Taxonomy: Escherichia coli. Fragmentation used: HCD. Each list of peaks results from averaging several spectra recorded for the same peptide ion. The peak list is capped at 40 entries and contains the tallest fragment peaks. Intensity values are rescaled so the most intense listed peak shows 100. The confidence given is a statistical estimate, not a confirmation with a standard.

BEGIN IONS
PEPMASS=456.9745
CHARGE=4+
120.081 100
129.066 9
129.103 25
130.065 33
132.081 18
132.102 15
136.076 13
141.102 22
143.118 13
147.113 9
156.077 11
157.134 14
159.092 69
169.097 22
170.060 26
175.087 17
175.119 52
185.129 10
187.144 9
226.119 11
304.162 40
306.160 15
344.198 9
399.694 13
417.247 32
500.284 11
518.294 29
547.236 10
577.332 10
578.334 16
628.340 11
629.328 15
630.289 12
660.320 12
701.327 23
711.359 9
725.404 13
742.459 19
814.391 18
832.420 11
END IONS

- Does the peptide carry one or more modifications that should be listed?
  Modifications to report: none.

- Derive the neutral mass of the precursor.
  Multiplying (m/z − 1.00728) by 4 gives a neutral mass of 1823.869 Da.

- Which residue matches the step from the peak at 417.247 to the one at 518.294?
  The gap is 101.047, which matches threonine (T), residue mass 101.048.

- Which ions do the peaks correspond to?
  immonium F at 120.081; immonium W at 159.092; y1 at 175.119; y2 at 304.162; y3 at 417.247; y4 at 518.294; y5-NH3 at 629.328; b6 at 660.320; y4-H2O at 500.284; y7 at 832.420; y5-H2O at 628.340; b5 at 547.236

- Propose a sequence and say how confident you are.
  TDKDSLFWGEQTIER
ID confidence: very strong